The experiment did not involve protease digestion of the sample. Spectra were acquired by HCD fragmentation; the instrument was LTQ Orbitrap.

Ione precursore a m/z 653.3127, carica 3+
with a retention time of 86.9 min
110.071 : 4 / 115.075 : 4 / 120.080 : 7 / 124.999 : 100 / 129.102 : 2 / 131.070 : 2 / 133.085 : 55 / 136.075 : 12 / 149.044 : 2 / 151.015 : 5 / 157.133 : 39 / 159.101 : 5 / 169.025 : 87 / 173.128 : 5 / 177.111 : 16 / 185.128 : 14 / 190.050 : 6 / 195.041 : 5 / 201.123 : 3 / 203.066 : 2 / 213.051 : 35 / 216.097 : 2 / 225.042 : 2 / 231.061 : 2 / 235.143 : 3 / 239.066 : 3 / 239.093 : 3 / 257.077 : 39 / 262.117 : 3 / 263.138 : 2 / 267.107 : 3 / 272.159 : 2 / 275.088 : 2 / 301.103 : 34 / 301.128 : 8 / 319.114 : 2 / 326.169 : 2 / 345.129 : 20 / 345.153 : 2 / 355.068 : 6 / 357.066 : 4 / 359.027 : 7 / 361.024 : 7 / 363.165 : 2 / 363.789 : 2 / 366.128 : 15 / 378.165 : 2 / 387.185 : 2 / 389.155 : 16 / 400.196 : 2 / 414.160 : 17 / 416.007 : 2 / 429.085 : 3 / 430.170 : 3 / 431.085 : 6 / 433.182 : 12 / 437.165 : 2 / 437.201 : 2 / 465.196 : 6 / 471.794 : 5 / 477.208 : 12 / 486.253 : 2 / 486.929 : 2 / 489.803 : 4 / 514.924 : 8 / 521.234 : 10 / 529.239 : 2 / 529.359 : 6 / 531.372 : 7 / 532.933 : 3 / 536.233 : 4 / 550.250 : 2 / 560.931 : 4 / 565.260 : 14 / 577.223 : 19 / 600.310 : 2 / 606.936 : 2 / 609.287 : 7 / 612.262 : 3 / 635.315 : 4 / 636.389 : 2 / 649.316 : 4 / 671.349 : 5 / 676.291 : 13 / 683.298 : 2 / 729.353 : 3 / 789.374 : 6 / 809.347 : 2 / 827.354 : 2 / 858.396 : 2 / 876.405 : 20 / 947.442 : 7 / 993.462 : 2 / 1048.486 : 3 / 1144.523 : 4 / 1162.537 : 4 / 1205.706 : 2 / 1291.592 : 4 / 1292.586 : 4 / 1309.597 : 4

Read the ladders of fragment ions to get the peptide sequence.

Precursor m/z 653.3127, charge 3+, neutral mass 1956.916 Da.

y ions read from the C-terminal end; the starting point is water plus a proton (19.018):
y 414.160: +395.142 = residues left unassigned
y 577.223: +163.063 = Y
y 676.291: +99.068 = V
y 789.374: +113.083 = L/I
y 876.405: +87.031 = S
y 947.442: +71.037 = A
y 1048.486: +101.044 = T
y 1162.537: +114.051 = N
y 1309.597: +147.060 = F
From the last y ion to the intact peptide (MH+): 648.33 = residues left unassigned

Beginning at a proton (1.007), read the b ions from the N-terminus:
b2 185.128: +184.121 = possibly A + L/I (order not shown)
b3 272.159: +87.031 = S
b4 387.185: +115.026 = D
b5 550.250: +163.065 = Y
b6 649.316: +99.066 = V

So far the sequence reads [184.121]SDYVFNTASLVY[395.142], with masses in place of the unread parts. Any L could be I.

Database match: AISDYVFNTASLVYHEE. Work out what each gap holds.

AI accounts for the 184.121 gap (calc. 184.121).
HEE accounts for the 395.142 gap (calc. 395.144).
Its calculated mass is 1956.911 Da, and the precursor gives 1956.916.

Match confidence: very high, 99%
Assigned peaks:
mz,ion
414.160,y_3 +HEE
577.223,y_4 +Y
676.291,y_5 +V
789.374,y_6 +L
876.405,y_7 +S
947.442,y_8 +A
1048.486,y_9 +T
1162.537,y_10 +N
1309.597,y_11 +F
185.128,b_2 +AI
272.159,b_3 +S
387.185,b_4 +D
550.250,b_5 +Y
649.316,b_6 +V
858.396,y_7-H2O
1144.523,y_10-H2O
1291.592,y_11-H2O
993.462,b_9-H2O
157.133,a_2
345.153,internal FNT-H2O
363.165,internal FNT
366.128,internal SDY
378.165,internal DYV
400.196,internal VYH
430.170,internal YHE
465.196,internal SDYV
529.239,internal VYHE
110.071,imm. H
120.080,imm. F
136.075,imm. Y
1292.586,y_11-H2O M+1